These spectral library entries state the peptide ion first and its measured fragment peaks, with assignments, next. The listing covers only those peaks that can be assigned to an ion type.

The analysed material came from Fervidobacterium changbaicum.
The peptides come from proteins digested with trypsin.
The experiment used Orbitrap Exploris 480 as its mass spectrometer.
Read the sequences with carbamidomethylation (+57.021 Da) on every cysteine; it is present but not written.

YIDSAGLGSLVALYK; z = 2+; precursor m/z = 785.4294
129.102|0.16(y1-H2O) 136.076|0.96(immonium Y) 147.114|0.11(y1) 216.097|0.09(SAG internal) 249.160|1.00(a2)
277.156|0.16(b2) 310.176|0.12(y2) 392.181|0.12(b3) 494.297|0.16(y4) 593.367|0.08(y5)
793.480|0.09(y7) 850.500|0.25(y8) 1020.606|0.30(y10) 1091.640|0.11(y11) 1293.709|0.32(y13)
Certainty: near certain